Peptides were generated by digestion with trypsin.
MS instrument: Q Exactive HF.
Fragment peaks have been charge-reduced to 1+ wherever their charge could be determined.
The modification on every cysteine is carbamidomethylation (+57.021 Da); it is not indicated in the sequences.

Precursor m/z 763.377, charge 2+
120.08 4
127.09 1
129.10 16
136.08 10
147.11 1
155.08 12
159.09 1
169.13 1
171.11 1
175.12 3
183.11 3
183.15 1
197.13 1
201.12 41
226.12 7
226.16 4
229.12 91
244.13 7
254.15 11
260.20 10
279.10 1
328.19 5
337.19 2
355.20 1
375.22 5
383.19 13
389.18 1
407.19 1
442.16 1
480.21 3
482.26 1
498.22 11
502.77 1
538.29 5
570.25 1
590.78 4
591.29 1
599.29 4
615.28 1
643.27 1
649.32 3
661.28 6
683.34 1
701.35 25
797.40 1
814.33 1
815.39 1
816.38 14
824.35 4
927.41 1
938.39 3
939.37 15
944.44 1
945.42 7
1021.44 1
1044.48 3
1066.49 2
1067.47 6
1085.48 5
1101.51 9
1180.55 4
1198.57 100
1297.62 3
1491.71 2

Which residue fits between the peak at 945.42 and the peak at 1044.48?
The interval measures 99.06 and matches valine (V), residue mass 99.07.

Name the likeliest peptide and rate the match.
1. VEVPGVEN[+0.9840]YYDKL (confident, 99%)

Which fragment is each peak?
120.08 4 ?
127.09 1 int. PG-CO
129.10 16 ?
136.08 10 imm Y
147.11 1 ?
155.08 12 int. PG
159.09 1 ?
169.13 1 int. VP-CO
171.11 1 ?
175.12 3 ?
183.11 3 ?
183.15 1 ?
197.13 1 int. VP
201.12 41 a2
226.12 7 ?
226.16 4 ?
229.12 91 b2
244.13 7 int. DK
254.15 11 int. VPG
260.20 10 y2
279.10 1 int. N[+0.9840]Y
328.19 5 b3
337.19 2 ?
355.20 1 ?
375.22 5 y3
383.19 13 int. EVPG
389.18 1 ?
407.19 1 int. YDK
442.16 1 int. N[+0.9840]YY
480.21 3 ?
482.26 1 b5
498.22 11 int. PGVEN[+0.9840]
502.77 1 ?
538.29 5 y4
570.25 1 ?
590.78 4 y10-H2O^2
591.29 1 ?
599.29 4 ?
615.28 1 ?
643.27 1 ?
649.32 3 y11^2
661.28 6 int. PGVEN[+0.9840]Y
683.34 1 y5-H2O
701.35 25 y5
797.40 1 ?
814.33 1 ?
815.39 1 ?
816.38 14 y6
824.35 4 ?
927.41 1 y7-H2O
938.39 3 ?
939.37 15 ?
944.44 1 ?
945.42 7 y7
1021.44 1 ?
1044.48 3 y8
1066.49 2 ?
1067.47 6 ?
1085.48 5 ?
1101.51 9 y9
1180.55 4 y10-H2O
1198.57 100 y10
1297.62 3 ?
1491.71 2 ?